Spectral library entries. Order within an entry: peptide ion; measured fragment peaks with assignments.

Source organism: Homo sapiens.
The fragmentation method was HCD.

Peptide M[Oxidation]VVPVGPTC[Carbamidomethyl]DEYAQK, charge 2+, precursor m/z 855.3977
127.0865 6
129.1024 13 y1-H2O
130.0861 6 y1-NH3
136.0757 7 imm. Y
147.1129 9 y1
155.1179 8
169.1339 26 internal-VP-CO
175.1195 14
183.1129 7 b2-CH4SO
187.1081 6
197.1290 12 internal-VP
219.1166 68 a2
247.1115 82 b2
254.1505 22 internal-PVG
257.1613 6 y2-H2O
258.1447 5 y2-NH3
264.1705 8
274.1870 4
275.1707 5 y2
282.1818 35 b3-CH4SO
307.1429 11
308.1722 5
318.1836 8 a3
319.1972 5
328.1691 7 b3-H2O
344.1641 5
346.1801 100 b3
346.2097 6 y3
348.1914 8
373.2095 7
401.1131 11
410.1682 12
428.1778 4
448.1494 4
454.2119 5
474.1667 6 internal-PTC[Carbamidomethyl]D
509.2708 7 y4
531.1879 7
548.1803 5
557.2029 7
584.7512 4 y10++
638.3146 8 y5
660.2300 5
682.8137 11 y12++
687.3799 4
727.3102 10
791.3976 5
811.4356 5
818.3935 6
823.2963 6
836.4233 5
894.3315 9
913.3769 8 y7
1014.4203 5 y8
1019.4138 7
1036.8440 4
1062.4667 5
1111.4742 14 y9
1168.4951 46 y10
1218.5082 6
1267.5665 9 y11
1294.1294 5
1346.6140 6 y12-H2O
1364.6174 75 y12
Conf.: 99%

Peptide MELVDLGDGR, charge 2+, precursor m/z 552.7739
110.0719 16
120.0814 16
129.1031 29
130.0866 16
136.0762 36
141.1025 6
147.1136 23
158.0935 5 y1-NH3
159.0921 6
169.0981 6
170.0633 8
175.1198 32 y1
185.1655 18 internal-LV-CO
186.1246 18
188.0748 33
197.1298 5
201.1244 29
213.1616 4 internal-LV
218.1507 13
232.1414 98 y2
233.0966 68 a2
244.0647 5
252.1112 5
261.0916 100 b2
272.1785 4
294.1825 17
304.1640 22
314.9584 6
316.9925 7
324.9382 13
328.1898 4 internal-LVD
330.9530 8
332.9700 26
347.1704 5 y3
350.9866 13
351.1819 6
356.1642 4 b3-H2O
356.9712 4
374.1757 39 b3
404.1914 21 y4
416.9739 36
418.2096 4
446.2402 4
446.9278 4
454.9765 14
464.9417 19
476.9949 8
490.9638 7
494.2657 4
494.7515 5
508.2866 4
517.2759 89 y5
524.9619 59
531.2885 7
555.3507 6
615.2719 5 y6-NH3
632.3008 87 y6
687.0499 5
731.3732 40 y7
754.4165 6
844.4552 49 y8
874.3319 7
876.3265 5
973.5089 6
Conf.: 99%